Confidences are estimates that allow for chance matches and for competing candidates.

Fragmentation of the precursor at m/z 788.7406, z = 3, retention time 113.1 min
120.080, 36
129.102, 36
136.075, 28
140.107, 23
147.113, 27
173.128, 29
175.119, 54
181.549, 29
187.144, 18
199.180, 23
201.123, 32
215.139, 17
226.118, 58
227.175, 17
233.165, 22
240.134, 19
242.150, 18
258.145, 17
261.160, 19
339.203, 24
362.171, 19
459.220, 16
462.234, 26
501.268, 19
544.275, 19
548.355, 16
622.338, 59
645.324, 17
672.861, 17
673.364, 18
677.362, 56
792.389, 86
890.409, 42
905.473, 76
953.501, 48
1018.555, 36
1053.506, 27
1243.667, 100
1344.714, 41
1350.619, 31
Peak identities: y(1) +K (147.113) | y(3) +WE (462.234) | y(5) +SK (677.362) | y(6) +N(deam) (792.389) | y(7) +I (905.473) | y(8) +I (1018.555) | y(10) +PQ (1243.667) | y(10)++ (622.338) | y(11) +T (1344.714) | y(11)++ (672.861) | y(16)++ (953.501) | b(2) +LS (201.123) | b(3) +G (258.145) | b(5) +SN (459.220) | y(1)-H2O (129.102) | y(8)-NH3++ (501.268) | b(3)-H2O (240.134) | a(2) (173.128) | int(II-CO) (199.180) | int(PQ) (226.118) | int(II) (227.175) | int(QI) (242.150) | int(PQI) (339.203) | int(PYT) (362.171) | imm Y (136.075) | y(11)++ isotope (673.364)
Peptide matches:
- LSGSNPYTTVTPQIIN(deam)SKWEK - 99%
Molecular formula: C106H166N26O35
Calculated monoisotopic mass: 2363.2009 Da
Share of listed intensity explained: 72%
Bonds covered: 11 of 20
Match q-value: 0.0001
Protein: Alpha-actinin-4 (ACTN4, O43707)

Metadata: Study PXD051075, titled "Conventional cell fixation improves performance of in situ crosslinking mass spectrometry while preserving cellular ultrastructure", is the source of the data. Species listed for the study: Escherichia coli and Homo sapiens. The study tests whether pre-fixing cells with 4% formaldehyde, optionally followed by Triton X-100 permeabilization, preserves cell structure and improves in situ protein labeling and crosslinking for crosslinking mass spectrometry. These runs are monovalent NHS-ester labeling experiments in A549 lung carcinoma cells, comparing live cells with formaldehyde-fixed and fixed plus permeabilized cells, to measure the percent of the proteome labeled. Sample conditions: strain: A549; material: cells; treatment: 4% formaldehyde fixation; dose: 1 mM labeling reagent; time: 30 min labeling; medium: Ham's F-12K with 10% FBS. The proteins underwent trypsin digestion. Instrument = Orbitrap Eclipse; fragmentation = HCD.